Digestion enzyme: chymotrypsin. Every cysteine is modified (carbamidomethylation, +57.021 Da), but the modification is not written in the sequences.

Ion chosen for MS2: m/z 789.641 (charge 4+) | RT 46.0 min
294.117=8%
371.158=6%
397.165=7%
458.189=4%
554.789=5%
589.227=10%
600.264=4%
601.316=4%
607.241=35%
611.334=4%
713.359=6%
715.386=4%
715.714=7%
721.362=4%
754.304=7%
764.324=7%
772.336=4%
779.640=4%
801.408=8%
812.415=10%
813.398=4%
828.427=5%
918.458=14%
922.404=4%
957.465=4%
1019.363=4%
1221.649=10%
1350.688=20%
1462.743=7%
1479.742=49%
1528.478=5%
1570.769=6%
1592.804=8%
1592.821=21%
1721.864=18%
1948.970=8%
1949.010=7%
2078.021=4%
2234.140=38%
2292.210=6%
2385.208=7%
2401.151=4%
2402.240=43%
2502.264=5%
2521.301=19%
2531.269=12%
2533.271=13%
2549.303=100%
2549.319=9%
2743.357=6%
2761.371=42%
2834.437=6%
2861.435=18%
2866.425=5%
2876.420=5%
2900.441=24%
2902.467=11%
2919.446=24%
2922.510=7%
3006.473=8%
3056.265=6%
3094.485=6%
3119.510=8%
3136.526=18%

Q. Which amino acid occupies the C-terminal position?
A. Residue: methionine (M).

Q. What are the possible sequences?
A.
1. CVHGGIGRAVTIEEIENIERPAFPDTGSM [0.99]

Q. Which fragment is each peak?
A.
294.12 → y3
607.24 → y6
754.30 → y7
922.40 → y9
397.17 → b3
554.79 → b11²⁺
1221.65 → b12
611.33 → b12²⁺
1350.69 → b13
1479.74 → b14
1592.82 → b15
1721.86 → b16
918.46 → b17²⁺
1949.01 → b18
2078.02 → b19
2234.14 → b20
2402.24 → b22
801.41 → b22³⁺
2549.30 → b23
2761.37 → b25
2919.45 → b27
3006.47 → b28
589.23 → y6-H2O
2385.21 → b22-NH3
2531.27 → b23-H2O
2743.36 → b25-H2O
2521.30 → a23
371.16 → int(PDTG)
458.19 → int(PDTGS)

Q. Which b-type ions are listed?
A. b3, b11, b12, b13, b14, b15, b16, b17, b18, b19, b20, b22, b23, b25, b27 and b28.